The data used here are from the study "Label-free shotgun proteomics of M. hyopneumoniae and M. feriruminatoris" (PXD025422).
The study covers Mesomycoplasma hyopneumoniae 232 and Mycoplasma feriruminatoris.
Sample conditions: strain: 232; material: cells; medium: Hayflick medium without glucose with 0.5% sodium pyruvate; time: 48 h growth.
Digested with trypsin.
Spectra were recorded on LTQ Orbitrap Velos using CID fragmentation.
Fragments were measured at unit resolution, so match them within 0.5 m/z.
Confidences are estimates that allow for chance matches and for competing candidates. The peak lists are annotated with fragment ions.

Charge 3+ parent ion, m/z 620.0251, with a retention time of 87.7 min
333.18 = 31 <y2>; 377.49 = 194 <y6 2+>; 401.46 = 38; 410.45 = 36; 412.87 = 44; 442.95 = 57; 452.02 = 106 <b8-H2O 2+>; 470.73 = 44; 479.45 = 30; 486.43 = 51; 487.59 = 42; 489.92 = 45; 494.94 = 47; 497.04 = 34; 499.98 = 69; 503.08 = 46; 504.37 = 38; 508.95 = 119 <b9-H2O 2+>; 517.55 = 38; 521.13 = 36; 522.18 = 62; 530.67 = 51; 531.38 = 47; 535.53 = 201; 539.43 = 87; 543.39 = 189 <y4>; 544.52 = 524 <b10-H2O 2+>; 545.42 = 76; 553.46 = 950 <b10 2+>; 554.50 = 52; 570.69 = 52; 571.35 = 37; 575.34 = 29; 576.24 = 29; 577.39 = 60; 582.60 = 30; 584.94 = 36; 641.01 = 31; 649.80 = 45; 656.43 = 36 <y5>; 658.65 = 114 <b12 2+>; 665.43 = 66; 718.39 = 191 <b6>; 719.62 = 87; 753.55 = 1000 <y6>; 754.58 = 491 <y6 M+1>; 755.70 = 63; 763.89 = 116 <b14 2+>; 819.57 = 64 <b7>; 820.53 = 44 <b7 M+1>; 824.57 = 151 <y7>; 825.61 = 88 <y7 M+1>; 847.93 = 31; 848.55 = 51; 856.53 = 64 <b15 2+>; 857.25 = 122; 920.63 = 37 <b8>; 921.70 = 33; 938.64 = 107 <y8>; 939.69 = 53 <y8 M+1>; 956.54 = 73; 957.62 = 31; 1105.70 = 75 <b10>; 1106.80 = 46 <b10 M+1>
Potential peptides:
1. TRTFVLTTNAPLPLWK: near certain, 99%
Modifications: none
Formula: C88H140N22O22
Monoisotopic mass: 1857.0513 Da
Share of listed intensity explained: 69%
Cleavages seen: 9 of 15
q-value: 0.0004
Protein match: Uncharacterized protein (mhp493, Q600G2)
Taxon: Mesomycoplasma hyopneumoniae
Observed mass: 1857.053 Da
Order not shown by the fragments: T1-L6, P13-L14